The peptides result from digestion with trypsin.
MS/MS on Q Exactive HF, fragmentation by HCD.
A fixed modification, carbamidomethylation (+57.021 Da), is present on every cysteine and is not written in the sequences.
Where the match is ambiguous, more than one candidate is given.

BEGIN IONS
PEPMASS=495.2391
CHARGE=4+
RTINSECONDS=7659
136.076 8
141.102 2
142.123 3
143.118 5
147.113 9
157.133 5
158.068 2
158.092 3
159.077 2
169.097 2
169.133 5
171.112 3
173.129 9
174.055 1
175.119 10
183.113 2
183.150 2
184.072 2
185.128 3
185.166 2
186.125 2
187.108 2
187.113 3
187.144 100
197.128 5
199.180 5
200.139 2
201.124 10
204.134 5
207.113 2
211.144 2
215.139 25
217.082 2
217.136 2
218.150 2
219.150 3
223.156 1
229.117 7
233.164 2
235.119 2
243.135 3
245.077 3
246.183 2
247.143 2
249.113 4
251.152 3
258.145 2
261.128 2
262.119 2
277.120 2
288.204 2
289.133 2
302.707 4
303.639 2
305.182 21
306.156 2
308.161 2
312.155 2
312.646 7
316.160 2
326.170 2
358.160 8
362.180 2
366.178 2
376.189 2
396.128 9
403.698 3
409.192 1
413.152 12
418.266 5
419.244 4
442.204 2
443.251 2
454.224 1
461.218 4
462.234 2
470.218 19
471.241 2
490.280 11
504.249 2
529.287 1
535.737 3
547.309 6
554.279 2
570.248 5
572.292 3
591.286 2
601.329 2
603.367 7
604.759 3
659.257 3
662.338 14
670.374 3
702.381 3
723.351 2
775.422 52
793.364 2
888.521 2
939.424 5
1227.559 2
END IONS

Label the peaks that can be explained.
{"y1 +R": 175.119, "y2 +M": 306.156, "y3 +L": 419.244, "y4 +A": 490.280, "y5 +I": 603.367, "b3 +RDH": 409.192, "b4++ +N": 262.119, "b5++ +T": 312.646, "b6 +V": 723.351, "b6++": 362.180, "b8 +TD": 939.424, "b8++": 470.218, "b9++ +M": 535.737, "y1-NH3": 158.092, "y2-NH3": 289.133, "b5-H2O++": 303.639, "b7-H2O++": 403.698, "b8-H2O++": 461.218, "b10-H2O++": 570.248}

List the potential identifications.
  RDHNTVTDMSSMIALMR (99%)

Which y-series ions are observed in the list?
y1, y2, y3, y4 and y5.